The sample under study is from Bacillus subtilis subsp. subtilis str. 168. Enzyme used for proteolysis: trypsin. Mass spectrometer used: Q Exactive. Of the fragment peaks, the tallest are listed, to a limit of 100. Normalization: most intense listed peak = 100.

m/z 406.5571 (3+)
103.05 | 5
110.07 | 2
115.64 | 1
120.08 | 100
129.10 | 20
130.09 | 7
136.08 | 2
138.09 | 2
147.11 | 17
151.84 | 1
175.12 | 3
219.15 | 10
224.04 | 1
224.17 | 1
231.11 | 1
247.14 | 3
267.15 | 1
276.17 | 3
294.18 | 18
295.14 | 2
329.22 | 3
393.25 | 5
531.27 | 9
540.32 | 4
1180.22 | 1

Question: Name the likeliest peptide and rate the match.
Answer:
1. KLSSDFFVFK: very high, 99%

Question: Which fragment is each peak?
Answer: {"147.11": "y1", "294.18": "y2", "393.25": "y3", "540.32": "y4", "329.22": "b3", "531.27": "b5", "129.10": "y1-H2O", "130.09": "y1-NH3", "276.17": "y2-H2O", "224.17": "b2-H2O", "219.15": "internal-FV-CO", "247.14": "internal-FV", "267.15": "internal-FF-CO", "295.14": "internal-FF", "120.08": "imm. F"}

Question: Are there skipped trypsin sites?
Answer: 1: after K1.

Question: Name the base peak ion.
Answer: m/z 120.08 is identified as imm. F, representing the immonium ion of phenylalanine.

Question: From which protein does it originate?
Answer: Heptaprenyl diphosphate synthase component 1 (hepS, P31112), residues 170 to 179.

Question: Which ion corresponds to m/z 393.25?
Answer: The peak at m/z 393.25 is the ion y3, which here means the last 3 residues (VFK), charge 1+.